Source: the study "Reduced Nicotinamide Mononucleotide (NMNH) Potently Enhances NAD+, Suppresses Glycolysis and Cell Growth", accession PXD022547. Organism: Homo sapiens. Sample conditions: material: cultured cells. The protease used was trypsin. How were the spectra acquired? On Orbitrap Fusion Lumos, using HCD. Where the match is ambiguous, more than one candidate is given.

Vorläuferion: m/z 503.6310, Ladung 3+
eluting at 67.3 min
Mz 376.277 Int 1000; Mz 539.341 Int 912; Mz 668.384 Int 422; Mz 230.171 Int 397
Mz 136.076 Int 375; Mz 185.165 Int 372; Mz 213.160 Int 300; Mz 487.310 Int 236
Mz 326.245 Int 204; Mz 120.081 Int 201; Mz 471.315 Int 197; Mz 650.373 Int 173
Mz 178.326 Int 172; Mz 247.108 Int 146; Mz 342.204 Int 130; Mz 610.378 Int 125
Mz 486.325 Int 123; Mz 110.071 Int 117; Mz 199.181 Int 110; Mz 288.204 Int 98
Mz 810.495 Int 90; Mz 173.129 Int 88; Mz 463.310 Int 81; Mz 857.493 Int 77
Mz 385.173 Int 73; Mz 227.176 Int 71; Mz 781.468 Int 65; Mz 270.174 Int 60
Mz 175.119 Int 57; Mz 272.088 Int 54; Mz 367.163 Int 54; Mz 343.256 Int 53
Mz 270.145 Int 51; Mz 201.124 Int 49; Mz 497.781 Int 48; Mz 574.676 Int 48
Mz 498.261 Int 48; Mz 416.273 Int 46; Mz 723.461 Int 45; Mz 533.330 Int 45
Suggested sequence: IVLLDSSLEYK[TMT6plex] (99%)
Mods: a TMT 6/10/11-plex tag on K11
Molecular formula: C67[13C]4H118N13[15N]O21
Calculated mass: 1507.8701 Da
Backbone bonds with an ion: 6 of 10
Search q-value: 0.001
From protein: T-complex protein 1 subunit gamma (CCT3, P49368)
Protein positions: 238-248
Species: Homo sapiens
Observed mass: 1507.871 Da
Interpreted peaks: 376.277 y1, 539.341 y2, 668.384 y3, 230.171 tag ion, 136.076 Imm-Y, 185.165 a2, 213.160 b2, 326.245 b3, 650.373 y3-H2O, 342.204 internal-LLD, 199.181 internal-LL-CO, 173.129 internal-SL-CO, 227.176 internal-LL, 781.468 y4, 270.174 y2++, 201.124 internal-SL